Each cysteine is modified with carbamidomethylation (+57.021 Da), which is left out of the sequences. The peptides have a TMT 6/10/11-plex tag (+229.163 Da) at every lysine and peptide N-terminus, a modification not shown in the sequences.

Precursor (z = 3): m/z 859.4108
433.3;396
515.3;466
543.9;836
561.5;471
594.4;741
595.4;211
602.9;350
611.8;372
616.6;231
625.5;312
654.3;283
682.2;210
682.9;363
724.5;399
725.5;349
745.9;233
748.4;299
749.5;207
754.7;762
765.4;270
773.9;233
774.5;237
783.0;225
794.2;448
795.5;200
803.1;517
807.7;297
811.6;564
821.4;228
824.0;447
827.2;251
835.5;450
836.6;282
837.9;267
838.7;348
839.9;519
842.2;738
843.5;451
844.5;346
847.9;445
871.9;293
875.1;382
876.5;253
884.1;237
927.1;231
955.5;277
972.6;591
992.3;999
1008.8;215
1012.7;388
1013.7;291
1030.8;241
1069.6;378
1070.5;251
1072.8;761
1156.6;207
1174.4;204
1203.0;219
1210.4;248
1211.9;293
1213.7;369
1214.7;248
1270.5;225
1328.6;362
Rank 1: SYNPGSHGGYGGGSGGGSSYQGK
Certainty: 0.99
Chemical formula: C104[13C]8H164N30[15N]2O38 | Monoisotopic mass: 2575.2093 Da | Share of listed intensity explained: 53% | Cleavages seen: 16 of 22 | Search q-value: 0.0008 | Measured neutral mass: 2575.211 Da | Order not fixed by the main ion series: S1-N3, P4-G5, G22-K23
Fragment ions: 433.3 (y2+) | 515.3 (b8++) | 543.9 (b9++) | 561.5 (y3+) | 594.4 (b3+) | 595.4 (b3+ isotope) | 625.5 (b10++) | 654.3 (b11++) | 724.5 (y4+) | 748.4 (b5+) | 783.0 (b15++) | 803.1 (y16++) | 811.6 (b16++ or y5+) | 835.5 (b6+) | 836.6 (b6+ isotope) | 839.9 (b17++) | 871.9 (y17++) | 927.1 (b19++) | 955.5 (y7+ or b7-NH3+) | 972.6 (b7+) | 992.3 (y20++) | 1008.8 (b20++) | 1012.7 (y8+) | 1013.7 (y8+ isotope) | 1069.6 (y9+) | 1070.5 (y9+ isotope) | 1072.8 (b21++) | 1156.6 (y10+) | 1213.7 (y11+) | 1214.7 (y11+ isotope)

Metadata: Sampled organism(s): Homo sapiens. Proteolytic enzyme: trypsin. Instrument and fragmentation method: Orbitrap Fusion Lumos, CID. MS2 resolution: low (0.5 m/z tolerance).